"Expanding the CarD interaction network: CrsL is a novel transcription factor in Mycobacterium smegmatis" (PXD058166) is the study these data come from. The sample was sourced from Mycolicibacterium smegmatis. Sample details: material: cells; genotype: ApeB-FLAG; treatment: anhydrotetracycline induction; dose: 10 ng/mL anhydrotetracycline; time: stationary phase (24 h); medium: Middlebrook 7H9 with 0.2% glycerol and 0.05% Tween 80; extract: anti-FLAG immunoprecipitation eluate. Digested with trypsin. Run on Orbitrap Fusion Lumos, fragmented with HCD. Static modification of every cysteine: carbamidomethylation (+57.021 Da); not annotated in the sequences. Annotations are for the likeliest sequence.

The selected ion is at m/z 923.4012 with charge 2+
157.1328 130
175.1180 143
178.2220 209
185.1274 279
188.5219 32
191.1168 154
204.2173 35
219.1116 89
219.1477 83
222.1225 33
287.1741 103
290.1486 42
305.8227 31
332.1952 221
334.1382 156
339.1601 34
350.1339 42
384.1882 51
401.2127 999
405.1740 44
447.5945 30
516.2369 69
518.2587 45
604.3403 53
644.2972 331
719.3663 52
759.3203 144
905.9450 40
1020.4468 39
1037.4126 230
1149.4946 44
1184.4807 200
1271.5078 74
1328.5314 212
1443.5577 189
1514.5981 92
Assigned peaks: 175.1180 y1 +R, 401.2127 y3 +PE, 516.2369 y4 +D, 644.2972 y6 +GA, 759.3203 y7 +D, 1037.4126 y9 +DY, 1184.4807 y10 +F, 1271.5078 y11 +S, 1328.5314 y12 +G, 1443.5577 y13 +D, 1514.5981 y14 +A, 185.1274 b2 +IA, 332.1952 b3 +F, 518.2587 b5 +AD, 384.1882 y3-17, 157.1328 a2, 191.1168 internal AF-28, 219.1116 internal AF, 290.1486 internal AFA, 334.1382 internal FAD, 350.1339 internal SFD, 405.1740 internal AFAD
Likeliest peptide: IAFADGSFDYDGADPER
Confidence: 99%
Modifications: none | Calculated monoisotopic mass: 1844.7853 Da | Precursor error: +1.4 ppm | Share of listed intensity explained: 83% | Protein match: cytochrome-c oxidase (ctaC, I7GD63) | Residues: 147-163 | Precursor neutral mass: 1844.788 Da